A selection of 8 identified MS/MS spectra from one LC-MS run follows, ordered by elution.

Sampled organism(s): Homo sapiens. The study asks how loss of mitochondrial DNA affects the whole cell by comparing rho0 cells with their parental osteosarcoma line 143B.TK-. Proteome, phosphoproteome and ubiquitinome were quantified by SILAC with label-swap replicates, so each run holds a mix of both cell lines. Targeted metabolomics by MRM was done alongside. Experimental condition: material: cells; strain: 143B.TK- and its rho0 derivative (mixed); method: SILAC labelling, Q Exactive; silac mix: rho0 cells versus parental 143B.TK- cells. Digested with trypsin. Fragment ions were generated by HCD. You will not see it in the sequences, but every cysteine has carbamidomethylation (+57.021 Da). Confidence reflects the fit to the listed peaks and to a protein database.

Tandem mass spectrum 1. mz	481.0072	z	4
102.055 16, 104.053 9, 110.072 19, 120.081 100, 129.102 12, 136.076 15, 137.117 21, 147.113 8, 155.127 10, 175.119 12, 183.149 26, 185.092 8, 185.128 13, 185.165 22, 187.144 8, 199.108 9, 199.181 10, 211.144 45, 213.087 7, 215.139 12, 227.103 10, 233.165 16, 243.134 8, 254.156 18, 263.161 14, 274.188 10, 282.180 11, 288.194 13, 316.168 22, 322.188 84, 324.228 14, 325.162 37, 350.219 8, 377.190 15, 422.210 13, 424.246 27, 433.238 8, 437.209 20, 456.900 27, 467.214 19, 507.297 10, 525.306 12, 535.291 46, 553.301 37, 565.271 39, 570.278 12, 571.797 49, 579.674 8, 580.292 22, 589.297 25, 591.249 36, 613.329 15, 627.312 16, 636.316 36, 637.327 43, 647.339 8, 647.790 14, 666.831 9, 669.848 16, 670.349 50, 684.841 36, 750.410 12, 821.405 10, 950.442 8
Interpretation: EGRPLPEGGRQPPIDFR
Chance of being right: 0.99
Peak annotations:
  102.06 a1
  120.08 imm. F
  175.12 y1
  254.16 internal-RP
  322.19 y2
  325.16 b3-H2O
  422.21 b4-H2O
  437.21 y3
  456.90 y12+++
  525.31 a5
  535.29 b5-H2O
  553.30 b5
  571.80 y10++
  580.29 b11-H2O++
  589.30 b11++
  627.31 y11-H2O++
  636.32 y11++
  647.34 y5
  684.84 y12++

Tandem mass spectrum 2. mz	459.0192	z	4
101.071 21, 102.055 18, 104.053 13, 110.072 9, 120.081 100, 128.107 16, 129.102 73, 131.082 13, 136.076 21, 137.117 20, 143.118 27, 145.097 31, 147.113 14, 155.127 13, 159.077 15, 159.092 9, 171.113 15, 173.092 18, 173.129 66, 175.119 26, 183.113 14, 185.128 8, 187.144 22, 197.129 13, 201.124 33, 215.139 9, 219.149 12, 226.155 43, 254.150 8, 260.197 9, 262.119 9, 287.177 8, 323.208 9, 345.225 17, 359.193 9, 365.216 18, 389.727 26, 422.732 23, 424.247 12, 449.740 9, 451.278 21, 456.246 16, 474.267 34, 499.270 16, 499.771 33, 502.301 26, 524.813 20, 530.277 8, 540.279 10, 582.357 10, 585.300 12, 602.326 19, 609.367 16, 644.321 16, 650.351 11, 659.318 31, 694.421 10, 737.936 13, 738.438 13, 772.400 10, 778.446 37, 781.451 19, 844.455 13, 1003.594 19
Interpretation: VTASSGITIPKPPKPPDK
Chance of being right: 0.99
Peak annotations:
  129.10 y1-H2O
  147.11 y1
  173.13 a2
  183.11 b2-H2O
  201.12 b2
  254.15 b3-H2O
  323.21 internal-PKP
  359.19 b4
  389.73 y7++
  456.25 y4
  502.30 y9++
  609.37 y11++
  694.42 y13++
  737.94 b15++
  738.44 b15++ isotope
  778.45 y7
  781.45 y15++
  1003.59 y9

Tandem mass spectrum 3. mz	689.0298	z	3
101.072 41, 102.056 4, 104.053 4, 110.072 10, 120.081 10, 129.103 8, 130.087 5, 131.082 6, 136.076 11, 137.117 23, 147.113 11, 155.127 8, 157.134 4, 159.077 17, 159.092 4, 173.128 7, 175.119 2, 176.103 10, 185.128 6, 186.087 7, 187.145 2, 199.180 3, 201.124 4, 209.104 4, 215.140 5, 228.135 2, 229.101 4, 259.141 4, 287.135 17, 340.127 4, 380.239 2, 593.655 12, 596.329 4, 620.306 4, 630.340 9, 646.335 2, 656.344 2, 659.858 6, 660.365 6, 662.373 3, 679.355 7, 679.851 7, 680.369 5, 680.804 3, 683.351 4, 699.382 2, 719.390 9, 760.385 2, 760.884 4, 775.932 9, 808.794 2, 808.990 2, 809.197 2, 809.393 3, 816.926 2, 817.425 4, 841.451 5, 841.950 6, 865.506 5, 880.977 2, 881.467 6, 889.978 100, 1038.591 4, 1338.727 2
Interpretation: TGQPMINLYTDRETGKLK
Chance of being right: 0.90
Peak annotations:
  101.07 imm. Q
  102.06 imm. E
  104.05 imm. M
  129.10 y1-H2O
  130.09 y1-NH3
  131.08 a2
  136.08 imm. Y
  147.11 y1
  159.08 b2
  186.09 internal-GQ
  228.14 internal-IN
  229.10 internal-PM
  259.14 a3
  287.14 b3
  593.66 y15+++
  662.37 y11++
  683.35 precursor-NH3+++
  719.39 y12++
  775.93 y13++
  841.45 y14++
  841.95 y14++ isotope
  880.98 y15-H2O++
  881.47 y15-NH3++
  889.98 y15++

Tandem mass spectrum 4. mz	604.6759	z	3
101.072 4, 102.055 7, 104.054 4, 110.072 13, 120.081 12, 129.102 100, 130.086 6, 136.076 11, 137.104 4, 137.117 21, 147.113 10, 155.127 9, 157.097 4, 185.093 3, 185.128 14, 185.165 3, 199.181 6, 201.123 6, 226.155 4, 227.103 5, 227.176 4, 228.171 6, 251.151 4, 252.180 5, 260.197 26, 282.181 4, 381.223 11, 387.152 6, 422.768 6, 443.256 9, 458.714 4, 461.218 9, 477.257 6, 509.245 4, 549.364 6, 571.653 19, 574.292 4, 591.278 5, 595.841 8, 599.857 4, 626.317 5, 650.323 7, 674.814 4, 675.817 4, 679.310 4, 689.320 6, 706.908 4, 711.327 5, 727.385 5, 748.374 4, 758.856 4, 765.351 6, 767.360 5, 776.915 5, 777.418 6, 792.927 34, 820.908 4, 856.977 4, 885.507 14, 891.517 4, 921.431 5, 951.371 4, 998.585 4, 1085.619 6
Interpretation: VKGDVDISLPKVEGDLK
Chance of being right: 0.95
Peak annotations:
  102.06 imm. E
  129.10 y1-H2O
  130.09 y1-NH3
  147.11 y1
  228.17 b2
  260.20 y2
  387.15 internal-GDVD
  443.26 y8++
  571.65 y16+++
  599.86 y11++
  626.32 internal-PKVEGD
  706.91 y13++
  776.92 b15++
  777.42 b15++ isotope
  792.93 y15++
  856.98 y16++
  885.51 y8
  998.59 y9
  1085.62 y10

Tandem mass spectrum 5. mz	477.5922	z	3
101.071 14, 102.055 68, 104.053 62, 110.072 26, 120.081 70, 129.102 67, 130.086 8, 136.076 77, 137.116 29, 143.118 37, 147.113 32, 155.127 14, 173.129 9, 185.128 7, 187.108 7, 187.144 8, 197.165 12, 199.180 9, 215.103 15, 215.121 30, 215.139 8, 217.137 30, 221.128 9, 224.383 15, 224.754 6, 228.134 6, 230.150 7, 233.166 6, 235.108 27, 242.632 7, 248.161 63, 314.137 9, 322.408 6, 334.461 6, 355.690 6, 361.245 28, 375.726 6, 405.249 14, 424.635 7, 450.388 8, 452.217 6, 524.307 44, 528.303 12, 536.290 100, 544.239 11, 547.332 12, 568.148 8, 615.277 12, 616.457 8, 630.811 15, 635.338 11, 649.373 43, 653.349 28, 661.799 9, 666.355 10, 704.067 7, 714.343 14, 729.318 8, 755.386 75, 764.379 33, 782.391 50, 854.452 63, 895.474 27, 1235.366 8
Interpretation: KYLMIEEYLTK
Chance of being right: 0.99
Peak annotations:
  102.06 imm. E
  104.05 imm. M
  129.10 y1-H2O
  130.09 y1-NH3
  136.08 imm. Y
  147.11 y1
  187.14 internal-LT-CO
  215.14 internal-LT
  230.15 y2-H2O
  248.16 y2
  361.25 y3
  405.25 b3
  524.31 y4
  536.29 b4
  635.34 y5-H2O
  649.37 b5
  653.35 y5
  764.38 y6-H2O
  782.39 y6
  895.47 y7

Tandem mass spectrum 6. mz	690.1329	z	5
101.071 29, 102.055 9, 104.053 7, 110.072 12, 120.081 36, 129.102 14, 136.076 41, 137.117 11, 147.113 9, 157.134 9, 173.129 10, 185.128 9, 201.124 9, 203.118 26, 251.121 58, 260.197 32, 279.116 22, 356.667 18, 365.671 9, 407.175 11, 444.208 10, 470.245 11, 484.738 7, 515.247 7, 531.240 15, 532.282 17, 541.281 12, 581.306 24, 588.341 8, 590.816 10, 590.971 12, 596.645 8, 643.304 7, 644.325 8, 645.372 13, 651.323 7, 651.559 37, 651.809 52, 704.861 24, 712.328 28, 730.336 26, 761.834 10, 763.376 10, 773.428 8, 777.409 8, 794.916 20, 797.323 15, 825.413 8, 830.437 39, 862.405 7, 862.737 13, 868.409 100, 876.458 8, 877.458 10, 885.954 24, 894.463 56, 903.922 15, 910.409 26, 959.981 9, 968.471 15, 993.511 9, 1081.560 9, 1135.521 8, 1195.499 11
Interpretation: LGDTQQSIPGNEERFDSYPMVLGAQHFHSGK as its M+1 isotope
Chance of being right: 0.90
Peak annotations:
  101.07 imm. Q
  102.06 imm. E
  104.05 imm. M
  110.07 imm. H
  120.08 imm. F
  129.10 y1-H2O
  136.08 imm. Y
  147.11 y1
  470.25 y13+++
  484.74 y9++
  515.25 b5
  541.28 y10++
  590.82 y11++
  643.30 b6
  704.86 y13++
  712.33 b7-H2O
  730.34 b7
  825.41 b8-H2O
  868.41 y23+++
  968.47 y9
  1081.56 y10

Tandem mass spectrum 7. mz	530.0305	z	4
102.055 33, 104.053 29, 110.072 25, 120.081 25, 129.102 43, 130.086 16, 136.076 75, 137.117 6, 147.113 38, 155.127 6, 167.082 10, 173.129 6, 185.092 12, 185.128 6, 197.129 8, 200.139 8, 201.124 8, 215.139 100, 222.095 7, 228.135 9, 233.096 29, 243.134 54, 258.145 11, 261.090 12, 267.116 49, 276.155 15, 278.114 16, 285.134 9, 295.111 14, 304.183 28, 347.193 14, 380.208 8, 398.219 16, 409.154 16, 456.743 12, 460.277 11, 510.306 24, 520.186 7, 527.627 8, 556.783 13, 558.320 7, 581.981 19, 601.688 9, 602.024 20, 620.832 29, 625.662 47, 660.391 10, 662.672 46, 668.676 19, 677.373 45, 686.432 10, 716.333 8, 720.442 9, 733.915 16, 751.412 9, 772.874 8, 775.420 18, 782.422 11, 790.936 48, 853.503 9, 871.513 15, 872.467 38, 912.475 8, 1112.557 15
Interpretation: LEMYNILKAEHDSILAEK
Chance of being right: 0.99
Peak annotations:
  102.06 imm. E
  104.05 imm. M
  110.07 imm. H
  129.10 y1-H2O
  130.09 y1-NH3
  136.08 imm. Y
  147.11 y1
  173.13 internal-SI-CO
  185.13 internal-LA
  200.14 internal-KA
  201.12 internal-SI
  215.14 a2
  228.14 internal-NI
  233.10 internal-EM-CO
  243.13 b2
  258.15 y2-H2O
  261.09 internal-EM
  267.12 internal-MY-CO
  276.16 y2
  278.11 internal-YN
  295.11 internal-MY
  347.19 y3
  409.15 internal-MYN
  456.74 y8++
  460.28 y4
  527.63 y14+++
  556.78 y10++
  581.98 y15+++
  620.83 y11++
  625.66 y16+++
  660.39 y6
  668.68 y17+++
  677.37 y12++
  733.92 y13++
  772.87 b13++
  775.42 y7
  782.42 y14-NH3++
  790.94 y14++
  872.47 y15++
  912.48 y8
  1112.56 y10

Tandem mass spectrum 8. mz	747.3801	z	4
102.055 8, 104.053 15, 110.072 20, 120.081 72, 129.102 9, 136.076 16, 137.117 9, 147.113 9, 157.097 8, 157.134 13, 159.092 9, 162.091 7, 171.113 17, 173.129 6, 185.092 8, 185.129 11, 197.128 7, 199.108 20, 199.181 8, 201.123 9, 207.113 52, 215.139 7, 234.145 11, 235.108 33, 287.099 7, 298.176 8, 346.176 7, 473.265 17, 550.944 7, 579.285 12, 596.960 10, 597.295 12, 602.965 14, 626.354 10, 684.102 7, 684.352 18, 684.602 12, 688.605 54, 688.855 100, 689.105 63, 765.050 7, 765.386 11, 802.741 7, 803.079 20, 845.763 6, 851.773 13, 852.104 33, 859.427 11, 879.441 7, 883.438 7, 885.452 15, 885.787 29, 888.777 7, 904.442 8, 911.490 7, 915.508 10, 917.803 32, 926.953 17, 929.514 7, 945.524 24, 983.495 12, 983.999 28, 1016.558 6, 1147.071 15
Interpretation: FSPTFINNVISHTGTEHSAPAWMLLSK as its M+1 isotope
Chance of being right: 0.90
Peak annotations:
  102.06 imm. E
  104.05 imm. M
  110.07 imm. H
  120.08 imm. F
  129.10 y1-H2O
  147.11 y1
  159.09 imm. W
  207.11 a2
  234.15 y2
  235.11 b2
  346.18 internal-PTF
  473.27 y8++
  688.61 y25++++
  688.86 y25++++ isotope
  689.11 y25++++ 2nd isotope
  765.05 y21+++
  765.39 y21+++ isotope
  802.74 y22+++
  803.08 y22+++ isotope
  851.77 y23+++
  852.10 y23+++ isotope
  883.44 y16++
  885.45 y24+++
  885.79 y24+++ isotope
  917.80 y25+++
  926.95 y17++
  945.52 y8
  983.50 y18++
  984.00 y18++ isotope
  1016.56 y9
  1147.07 y21++